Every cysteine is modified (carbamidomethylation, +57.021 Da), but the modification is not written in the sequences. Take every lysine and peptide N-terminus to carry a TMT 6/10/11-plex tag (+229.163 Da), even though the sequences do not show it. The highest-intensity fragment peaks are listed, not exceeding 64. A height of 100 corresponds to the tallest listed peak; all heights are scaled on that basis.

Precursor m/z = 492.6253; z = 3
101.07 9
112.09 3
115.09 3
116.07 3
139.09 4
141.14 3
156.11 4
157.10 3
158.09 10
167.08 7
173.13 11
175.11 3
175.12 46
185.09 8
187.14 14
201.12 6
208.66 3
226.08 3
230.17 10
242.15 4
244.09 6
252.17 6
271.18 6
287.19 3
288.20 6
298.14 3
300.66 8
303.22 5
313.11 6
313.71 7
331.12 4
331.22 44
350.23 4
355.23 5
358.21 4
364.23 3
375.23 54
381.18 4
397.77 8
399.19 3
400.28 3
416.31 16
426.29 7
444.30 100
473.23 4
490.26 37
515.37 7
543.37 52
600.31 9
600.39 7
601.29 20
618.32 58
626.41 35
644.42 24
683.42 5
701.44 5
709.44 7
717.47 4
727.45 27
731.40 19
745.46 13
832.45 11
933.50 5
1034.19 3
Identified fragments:
175.12 y1 +R
288.20 y2 +I
375.23 y3 +S
490.26 y4 +D
618.32 y5 +Q
731.40 y6 +L
832.45 y7 +T
933.50 y8 +T
331.22 b1 +T
444.30 b2 +I
543.37 b3 +V
644.42 b4 +T
745.46 b5 +T
158.09 y1-NH3
271.18 y2-NH3
358.21 y3-NH3
473.23 y4-NH3
600.31 y5-H2O
601.29 y5-NH3
300.66 y5-H2O++
426.29 b2-H2O
626.41 b4-H2O
727.45 b5-H2O
303.22 a1
416.31 a2
515.37 a3
717.47 a5
173.13 internal VT-CO
201.12 internal VT
242.15 internal LQ
244.09 internal QD
313.11 internal QDS-H2O
331.12 internal QDS
101.07 imm(Q)
112.09 imm(R-NH3)
230.17 cleaved tag
Top candidate: TIVTTLQDSIR
Confidence in the match: high, 99%
Other candidates: nothing close
Molecular formula: C61[13C]4H115N16[15N]O21
Monoisotopic mass: 1474.8558 Da
Precursor error: -1.2 ppm
Observed mass: 1474.854 Da

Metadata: The sample is from Mus musculus. The sample: material: primary lung fibroblasts; tmt channels: control, hypoosmotic, hyperosmotic, low temperature, high temperature (duplicates) mixed in one run. Protein cleavage by trypsin. Acquisition: HCD on Q Exactive.